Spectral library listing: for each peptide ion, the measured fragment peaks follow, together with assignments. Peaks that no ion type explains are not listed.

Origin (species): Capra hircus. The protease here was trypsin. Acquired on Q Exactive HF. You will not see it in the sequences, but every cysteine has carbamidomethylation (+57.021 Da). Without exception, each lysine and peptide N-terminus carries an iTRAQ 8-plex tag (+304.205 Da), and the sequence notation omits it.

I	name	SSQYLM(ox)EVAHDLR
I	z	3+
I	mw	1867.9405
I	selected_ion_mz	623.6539
m/z,intensità,assegnazione
1035.560,96,y9-64
922.473,274,y8-64
883.485,128,b5
839.443,129,y7
770.397,443,b4
710.402,159,y6
611.327,280,y5
607.332,622,b3
589.321,147,b3-18
579.337,123,a3
540.288,88,y4
479.271,134,b2
461.266,109,b2-18
403.229,64,y3
392.241,192,b1
324.130,76,internal AHD
306.167,53,y5^2+
288.203,722,y2
277.085,56,internal M(ox)E
270.649,69,y4^2+
253.094,71,internal HD
209.104,62,internal AH
175.119,270,y1
158.093,78,y1-17
136.076,1000,Y immonium
110.071,460,H immonium
102.055,79,E immonium
101.071,175,Q immonium
END
ID confidence: confident, 99%

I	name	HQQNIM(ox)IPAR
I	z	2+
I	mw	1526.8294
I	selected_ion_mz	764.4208
m/z,intensità,assegnazione
1022.574,1000,y9-64
1008.556,121,b6-64
925.514,168,b5
897.522,219,a5
894.515,445,y8-64
812.429,249,b4
766.455,240,y7-64
732.421,682,precursor-64^2+
698.386,144,b3
652.411,170,y6-64
570.327,273,b2
536.778,113,b6^2+
463.260,158,b5^2+
456.295,183,y4
442.270,634,b1
414.274,450,a1
343.209,698,y3
326.182,521,y3-17
305.211,155,cleaved tag
175.119,557,y1
110.071,425,H immonium
END
ID confidence: confident, 99%

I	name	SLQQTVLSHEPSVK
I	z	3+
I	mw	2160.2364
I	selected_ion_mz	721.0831
m/z,intensità,assegnazione
961.555,87,b6
844.481,86,b5-18
761.442,86,b4
734.467,192,y4
633.381,127,b3
505.325,84,b2
487.317,73,b2-18
451.315,296,y1
392.239,65,b1
305.210,280,cleaved tag
110.071,1000,H immonium
101.071,87,Q immonium
END
ID confidence: confident, 99%

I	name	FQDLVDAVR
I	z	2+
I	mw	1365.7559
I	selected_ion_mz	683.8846
m/z,intensità,assegnazione
1093.582,42,b7
1022.540,171,b6
915.488,213,y8
907.517,48,b5
898.461,171,y8-17
808.445,155,b4
787.432,194,y7
770.403,46,y7-17
695.362,426,b3
672.404,556,y6
580.339,95,b2
559.319,123,y5
460.252,147,y4
452.277,261,b1
443.221,86,y4-17
424.282,114,a1
399.222,53,internal LVDA
357.176,44,internal QDL
345.224,1000,y3
286.142,77,internal VDA
274.187,59,y2
257.161,100,y2-17
244.092,72,internal QD
175.119,762,y1
171.114,67,internal AV
158.092,121,y1-17
143.118,69,internal AV-28
112.087,67,R-17 immonium
101.071,47,Q immonium
END
ID confidence: confident, 99%